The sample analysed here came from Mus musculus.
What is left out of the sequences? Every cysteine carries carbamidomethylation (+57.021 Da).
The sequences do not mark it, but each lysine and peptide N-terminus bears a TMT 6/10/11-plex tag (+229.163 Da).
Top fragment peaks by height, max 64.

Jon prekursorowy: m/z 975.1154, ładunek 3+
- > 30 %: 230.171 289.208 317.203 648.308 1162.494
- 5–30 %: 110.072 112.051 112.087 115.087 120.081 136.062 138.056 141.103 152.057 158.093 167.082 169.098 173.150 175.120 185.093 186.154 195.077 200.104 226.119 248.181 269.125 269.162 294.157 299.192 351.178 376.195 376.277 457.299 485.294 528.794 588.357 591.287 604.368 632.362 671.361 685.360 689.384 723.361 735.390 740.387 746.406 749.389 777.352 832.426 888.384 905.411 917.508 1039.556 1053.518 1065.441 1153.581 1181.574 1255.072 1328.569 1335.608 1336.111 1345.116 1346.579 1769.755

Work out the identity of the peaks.
112.087 = imm. R-NH3 | 120.081 = imm. F | 141.103 = PA-CO internal | 158.093 = y1-NH3+ | 167.082 = PS-H2O internal | 169.098 = PA internal | 175.120 = y1+ | 185.093 = PS internal | 226.119 = QP internal | 230.171 = intact tag | 269.125 = GGPG internal | 289.208 = a1+ | 317.203 = b1+ | 376.195 = y4+ | 457.299 = a3+ | 485.294 = b3+ | 528.794 = b9++ | 591.287 = y6+ | 604.368 = a4+ | 632.362 = b4+ | 648.308 = y7+ | 685.360 = b12++ | 689.384 = b5+ | 740.387 = b13-H2O++ | 746.406 = b6+ | 749.389 = b13++ | 777.352 = y8+ | 832.426 = b15-H3PO4++ | 888.384 = y9-NH3+ | 905.411 = y9+ | 1039.556 = b9-NH3+ | 1065.441 = y10+ | 1162.494 = y11+ | 1255.072 = y25-H3PO4++ | 1328.569 = y13-H3PO4+ | 1769.755 = y17-H3PO4+

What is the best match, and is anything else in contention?
SPAFGGPGRPSEQPS[+79.9663]PCQEGSQGGSR
ID confidence: highly likely

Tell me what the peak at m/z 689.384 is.
That's b5+ at m/z 689.384, in other words the first 5 residues (SPAFG), charge 1+.

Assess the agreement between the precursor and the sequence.
The computed m/z is 975.1046; the error is therefore +11.1 ppm.

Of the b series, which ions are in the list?
b1, b3, b4, b5, b6, b9, b12 and b13.

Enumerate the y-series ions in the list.
y1, y4, y6, y7, y8, y9, y10 and y11.